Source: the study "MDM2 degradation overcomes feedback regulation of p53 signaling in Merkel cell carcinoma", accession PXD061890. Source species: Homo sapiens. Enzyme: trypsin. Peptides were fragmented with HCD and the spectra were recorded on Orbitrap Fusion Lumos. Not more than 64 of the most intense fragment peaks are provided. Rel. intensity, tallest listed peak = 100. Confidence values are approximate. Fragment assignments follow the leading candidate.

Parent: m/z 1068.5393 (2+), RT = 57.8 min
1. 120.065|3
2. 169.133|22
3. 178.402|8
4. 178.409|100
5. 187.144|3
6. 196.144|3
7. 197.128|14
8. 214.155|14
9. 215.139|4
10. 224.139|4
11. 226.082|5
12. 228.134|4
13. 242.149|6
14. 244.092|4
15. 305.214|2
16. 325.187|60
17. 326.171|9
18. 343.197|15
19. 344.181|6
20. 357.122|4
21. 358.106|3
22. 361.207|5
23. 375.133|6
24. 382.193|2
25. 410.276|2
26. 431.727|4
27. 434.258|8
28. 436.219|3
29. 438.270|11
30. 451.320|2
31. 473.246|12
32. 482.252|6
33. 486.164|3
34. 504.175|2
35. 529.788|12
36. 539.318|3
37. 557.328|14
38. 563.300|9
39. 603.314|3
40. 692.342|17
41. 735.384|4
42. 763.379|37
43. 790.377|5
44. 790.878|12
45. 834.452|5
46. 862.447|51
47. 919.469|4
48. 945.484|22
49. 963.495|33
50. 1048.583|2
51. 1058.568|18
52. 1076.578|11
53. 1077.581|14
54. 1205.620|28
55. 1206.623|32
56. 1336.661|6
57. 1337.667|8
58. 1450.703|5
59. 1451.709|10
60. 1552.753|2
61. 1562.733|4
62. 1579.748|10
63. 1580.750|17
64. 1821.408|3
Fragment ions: 120.065 [y1+], 361.207 [y3+], 557.328 [y5+], 434.258 [b1+], 563.300 [b2+], 692.342 [b3+], 763.379 [b4+], 862.447 [b5+], 963.495 [b6+], 1076.578 [b7+], 1205.620 [b8+], 1336.661 [b9+], 1450.703 [b10+], 1579.748 [b11+], 215.139 [y2-H2O+], 343.197 [y3-H2O+], 344.181 [y3-NH3+], 539.318 [y5-H2O+], 945.484 [b6-H2O+], 1058.568 [b7-H2O+], 1562.733 [b11-NH3+], 735.384 [a4+], 834.452 [a5+], 1048.583 [a7+], 169.133 [internal PV-CO], 197.128 [internal PV], 214.155 [internal QL-CO], 226.082 [internal NE-H2O], 228.134 [internal VQ], 242.149 [internal QL], 244.092 [internal NE], 325.187 [internal PVQ], 326.171 [internal EPV], 357.122 [internal EMN-H2O], 375.133 [internal EMN], 438.270 [internal PVQL], 504.175 [internal EMNE], 305.214 [cleaved tag], 1077.581 [b7+ isotope], 1206.623 [b8+ isotope], 1337.667 [b9+ isotope], 1580.750 [b11+ isotope]
Peptide matches:
- [+304.2071]-EEEAVTIEMNEPVQLT (prob. 0.99)
Modified residues: a TMTpro tag on the N-terminus
Chemical formula: C85[13C]7H151N19[15N]2O34S
Intensity explained: 73%
Bond coverage: 13 of 15
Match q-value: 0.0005
Protein match: Proliferating cell nuclear antigen (PCNA, P12004)
Location: 191-206
Protein's organism: Homo sapiens